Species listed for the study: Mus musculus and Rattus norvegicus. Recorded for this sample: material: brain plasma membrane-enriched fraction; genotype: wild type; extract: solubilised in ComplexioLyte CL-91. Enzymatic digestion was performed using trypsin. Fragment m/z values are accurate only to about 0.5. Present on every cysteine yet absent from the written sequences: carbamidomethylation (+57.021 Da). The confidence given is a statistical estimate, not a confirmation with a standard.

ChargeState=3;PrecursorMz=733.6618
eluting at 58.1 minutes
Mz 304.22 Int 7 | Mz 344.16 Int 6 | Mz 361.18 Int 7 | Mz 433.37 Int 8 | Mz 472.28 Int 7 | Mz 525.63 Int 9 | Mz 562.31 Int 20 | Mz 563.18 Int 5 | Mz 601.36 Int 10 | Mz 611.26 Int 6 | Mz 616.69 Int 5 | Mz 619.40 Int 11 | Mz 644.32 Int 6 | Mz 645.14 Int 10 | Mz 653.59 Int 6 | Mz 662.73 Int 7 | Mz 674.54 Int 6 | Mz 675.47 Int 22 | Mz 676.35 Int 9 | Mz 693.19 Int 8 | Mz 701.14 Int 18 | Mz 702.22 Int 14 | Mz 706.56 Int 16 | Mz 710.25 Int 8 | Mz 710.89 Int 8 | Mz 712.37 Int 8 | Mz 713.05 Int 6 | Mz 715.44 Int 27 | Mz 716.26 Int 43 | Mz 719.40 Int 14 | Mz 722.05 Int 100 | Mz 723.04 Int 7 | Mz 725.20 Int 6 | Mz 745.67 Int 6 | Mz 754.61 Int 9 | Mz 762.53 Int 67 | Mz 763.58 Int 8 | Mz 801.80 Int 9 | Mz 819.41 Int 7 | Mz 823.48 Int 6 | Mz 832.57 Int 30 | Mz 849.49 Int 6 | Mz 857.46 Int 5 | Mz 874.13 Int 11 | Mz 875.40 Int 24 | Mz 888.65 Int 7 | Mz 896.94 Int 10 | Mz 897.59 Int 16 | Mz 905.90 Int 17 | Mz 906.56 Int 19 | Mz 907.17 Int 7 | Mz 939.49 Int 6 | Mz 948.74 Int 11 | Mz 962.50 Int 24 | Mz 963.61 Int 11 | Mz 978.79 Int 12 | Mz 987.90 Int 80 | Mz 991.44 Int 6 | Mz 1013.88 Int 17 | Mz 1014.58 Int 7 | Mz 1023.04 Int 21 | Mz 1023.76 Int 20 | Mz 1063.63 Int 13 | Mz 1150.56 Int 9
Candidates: {"GPAYM(+15.99)FNDHSTSLSIEEER": "confident, 99%"}
Theoretical neutral mass: 2197.9586 Da
Intensity explained: 47%
Bonds covered: 14 of 18
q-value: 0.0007
Measured neutral mass: 2197.964 Da
Residues the ladder does not order: G1-P2, F6-D8, E18-R19
Fragment ions: y2 (304.22), y3 (433.37), y4 (562.31), y5 (675.47), y6 (762.53), y7 (875.40), y8 (962.50), y9 (1063.63), y10 (1150.56), y11²⁺ (644.32), y14²⁺ (832.57), y15²⁺ (905.90), y16²⁺ (987.90), y17²⁺ (1023.04), b9²⁺ (525.63), b11²⁺ (619.40), b13²⁺ (719.40), b15²⁺ (819.41), b17²⁺ (948.74), y7-H2O (857.46), y14-H2O²⁺ (823.48), b17-H2O²⁺ (939.49), y4+i (563.18), y5+i (676.35), y6+i (763.58), y8+i (963.61)